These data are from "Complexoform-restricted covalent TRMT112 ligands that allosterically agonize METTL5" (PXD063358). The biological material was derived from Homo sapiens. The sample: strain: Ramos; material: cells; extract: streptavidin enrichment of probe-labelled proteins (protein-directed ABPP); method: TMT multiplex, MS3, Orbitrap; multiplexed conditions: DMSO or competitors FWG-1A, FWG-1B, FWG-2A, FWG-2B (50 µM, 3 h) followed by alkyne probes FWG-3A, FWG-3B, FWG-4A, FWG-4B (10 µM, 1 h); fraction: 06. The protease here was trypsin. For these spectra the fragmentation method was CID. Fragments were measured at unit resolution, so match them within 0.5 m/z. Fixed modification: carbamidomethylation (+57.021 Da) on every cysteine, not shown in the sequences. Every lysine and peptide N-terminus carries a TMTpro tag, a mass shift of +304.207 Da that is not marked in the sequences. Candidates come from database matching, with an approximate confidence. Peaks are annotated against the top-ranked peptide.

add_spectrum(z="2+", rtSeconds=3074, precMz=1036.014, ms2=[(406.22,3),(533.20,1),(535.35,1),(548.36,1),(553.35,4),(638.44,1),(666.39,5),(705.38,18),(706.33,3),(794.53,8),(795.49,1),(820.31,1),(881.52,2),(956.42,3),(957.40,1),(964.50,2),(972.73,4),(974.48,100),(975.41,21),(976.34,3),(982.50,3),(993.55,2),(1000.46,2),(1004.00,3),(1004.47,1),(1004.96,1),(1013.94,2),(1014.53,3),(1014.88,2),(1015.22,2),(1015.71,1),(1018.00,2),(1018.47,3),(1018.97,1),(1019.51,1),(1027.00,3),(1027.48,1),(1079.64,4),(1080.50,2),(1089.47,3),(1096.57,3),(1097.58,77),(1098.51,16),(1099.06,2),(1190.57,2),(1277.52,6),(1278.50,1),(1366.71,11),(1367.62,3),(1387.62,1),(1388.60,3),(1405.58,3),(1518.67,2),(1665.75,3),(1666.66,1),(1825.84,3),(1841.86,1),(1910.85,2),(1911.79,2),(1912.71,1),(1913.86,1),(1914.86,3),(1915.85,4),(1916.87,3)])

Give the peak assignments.
705.38 = y7+, 974.48 = y10+, 1089.47 = y11+, 1277.52 = y13+, 1405.58 = y14+, 1518.67 = y15+, 1665.75 = y16+, 406.22 = b1+, 553.35 = b2+, 666.39 = b3+, 794.53 = b4+, 881.52 = b5+, 982.50 = b6+, 1097.58 = b7+, 1366.71 = b10+, 1825.84 = b15+, 956.42 = y10-H2O+, 1387.62 = y14-H2O+, 1388.60 = y14-NH3+, 535.35 = b2-H2O+, 964.50 = b6-H2O+, 1079.64 = b7-H2O+, 638.44 = a3+, 1027.00 = prec-H2O++, 706.33 = y7+ isotope, 795.49 = b4+ isotope, 975.41 = y10+ isotope, 1098.51 = b7+ isotope, 1278.50 = y13+ isotope, 1367.62 = b10+ isotope, 1666.66 = y16+ isotope

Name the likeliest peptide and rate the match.
TFLQSTDPGDTASAEAR
Match confidence: high, 99%

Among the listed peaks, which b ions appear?
b1, b2, b3, b4, b5, b6, b7, b10 and b15.

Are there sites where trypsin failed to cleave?
Zero missed sites.

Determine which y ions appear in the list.
y7, y10, y11, y13, y14, y15 and y16.

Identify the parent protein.
Zinc finger protein Aiolos (IKZF3, Q9UKT9), residues 226 to 242.